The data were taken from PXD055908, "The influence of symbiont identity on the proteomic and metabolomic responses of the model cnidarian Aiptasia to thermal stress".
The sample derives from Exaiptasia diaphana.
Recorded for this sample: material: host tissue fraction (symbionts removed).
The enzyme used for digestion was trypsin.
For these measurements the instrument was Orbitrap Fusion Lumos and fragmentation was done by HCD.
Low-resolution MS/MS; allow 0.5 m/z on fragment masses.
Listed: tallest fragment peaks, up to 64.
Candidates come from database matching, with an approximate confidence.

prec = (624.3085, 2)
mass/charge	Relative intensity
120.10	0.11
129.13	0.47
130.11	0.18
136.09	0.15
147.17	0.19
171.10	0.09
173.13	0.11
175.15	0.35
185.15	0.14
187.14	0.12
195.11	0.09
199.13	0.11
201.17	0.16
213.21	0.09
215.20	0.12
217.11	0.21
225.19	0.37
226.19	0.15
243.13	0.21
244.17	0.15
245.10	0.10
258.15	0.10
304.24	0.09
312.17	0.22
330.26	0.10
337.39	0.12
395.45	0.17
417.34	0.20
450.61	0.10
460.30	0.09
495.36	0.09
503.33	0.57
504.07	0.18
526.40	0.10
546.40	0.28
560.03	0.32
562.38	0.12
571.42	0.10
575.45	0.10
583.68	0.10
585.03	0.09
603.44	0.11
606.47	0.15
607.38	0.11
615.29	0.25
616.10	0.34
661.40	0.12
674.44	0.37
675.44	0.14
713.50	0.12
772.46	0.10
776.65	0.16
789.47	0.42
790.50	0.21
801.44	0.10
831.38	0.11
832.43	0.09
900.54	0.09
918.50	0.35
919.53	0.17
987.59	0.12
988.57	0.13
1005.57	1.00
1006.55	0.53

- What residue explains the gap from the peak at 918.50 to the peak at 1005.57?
  Difference 87.07, in line with serine (S) (residue mass 87.03).

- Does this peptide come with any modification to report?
  Yes, it has acetylation on the N-terminus.

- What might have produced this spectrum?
  (+42.01)-SISEDKELER
Est. probability: 99%
Close rivals: none

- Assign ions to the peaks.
  1005.57  y8
503.33  y8(2+)
1006.55  y8 isotope
789.47  y6
225.19  b2-H2O
674.44  y5
175.15  y1
918.50  y7
560.03  y9(2+)
546.40  y4
615.29  precursor-H2O(2+)
312.17  b3-H2O
790.50  y6 isotope
243.13  b2
417.34  y3
130.11  b1
395.45  y6(2+)
919.53  y7 isotope
675.44  y5 isotope
215.20  a2
831.38  b7
772.46  y6-NH3
330.26  b3
304.24  y2

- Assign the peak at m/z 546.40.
  The peak at m/z 546.40 is y4: the last 4 residues (ELER), charge 1+.

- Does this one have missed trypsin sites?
  Count: 1. Location: after K6.